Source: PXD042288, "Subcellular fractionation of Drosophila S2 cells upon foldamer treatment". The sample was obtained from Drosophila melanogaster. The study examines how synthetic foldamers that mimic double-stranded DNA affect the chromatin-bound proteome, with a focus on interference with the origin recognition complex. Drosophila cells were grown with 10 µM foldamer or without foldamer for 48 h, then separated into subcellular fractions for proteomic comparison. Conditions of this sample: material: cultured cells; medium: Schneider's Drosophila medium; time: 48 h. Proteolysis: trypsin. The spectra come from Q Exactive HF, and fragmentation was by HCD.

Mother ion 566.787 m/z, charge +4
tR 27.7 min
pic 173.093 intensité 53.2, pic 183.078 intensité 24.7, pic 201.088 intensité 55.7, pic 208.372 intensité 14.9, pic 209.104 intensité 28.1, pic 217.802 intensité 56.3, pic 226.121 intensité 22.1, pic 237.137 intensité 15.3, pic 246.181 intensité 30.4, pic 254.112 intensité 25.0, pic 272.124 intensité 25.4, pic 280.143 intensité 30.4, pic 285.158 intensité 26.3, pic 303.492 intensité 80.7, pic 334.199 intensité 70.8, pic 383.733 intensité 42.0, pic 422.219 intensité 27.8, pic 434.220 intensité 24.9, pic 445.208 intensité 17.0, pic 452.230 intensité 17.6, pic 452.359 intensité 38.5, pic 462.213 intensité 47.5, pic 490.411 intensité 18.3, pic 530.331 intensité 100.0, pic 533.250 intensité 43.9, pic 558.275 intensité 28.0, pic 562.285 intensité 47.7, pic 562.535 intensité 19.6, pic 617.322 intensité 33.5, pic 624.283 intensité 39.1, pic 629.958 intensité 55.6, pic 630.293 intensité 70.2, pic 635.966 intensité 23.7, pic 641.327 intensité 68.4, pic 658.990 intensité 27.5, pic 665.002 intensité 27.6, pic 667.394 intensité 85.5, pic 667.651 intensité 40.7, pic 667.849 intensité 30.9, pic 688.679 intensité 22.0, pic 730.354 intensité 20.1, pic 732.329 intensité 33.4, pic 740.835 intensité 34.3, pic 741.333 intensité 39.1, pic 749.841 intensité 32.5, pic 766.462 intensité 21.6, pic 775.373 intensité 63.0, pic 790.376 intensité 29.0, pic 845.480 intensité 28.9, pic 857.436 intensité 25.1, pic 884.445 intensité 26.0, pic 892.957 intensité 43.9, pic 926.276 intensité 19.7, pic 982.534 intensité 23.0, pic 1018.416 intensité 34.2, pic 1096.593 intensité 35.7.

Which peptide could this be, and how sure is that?
1. EAAAHAIEHTHNSEVHGNLVK (prob. 99%)

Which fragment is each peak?
mz,ion
173.093,a(2)
183.078,b(2)-H2O
201.088,b(2)
209.104,int AH
237.137,int VH
246.181,y(2)
254.112,b(3)-H2O
272.124,b(3)
280.143,int AAH
285.158,int GNL
334.199,y(6)^2+
383.733,y(7)^2+
422.219,int HGNL
462.213,b(5)-H2O
530.331,y(5)
533.250,b(15)^3+
562.285,p-H2O^4+
562.535,p-NH3^4+
617.322,y(11)^2+
635.966,b(18)^3+
641.327,y(17)^3+
665.002,y(18)^3+
667.394,y(6)
667.849,y(12)^2+
688.679,y(19)^3+
740.835,b(14)-H2O^2+
741.333,b(14)-NH3^2+
749.841,b(14)^2+
766.462,y(7)
775.373,b(8)-H2O
790.376,b(15)-H2O^2+
857.436,y(15)^2+
884.445,y(16)-NH3^2+
892.957,y(16)^2+
982.534,y(9)
1096.593,y(10)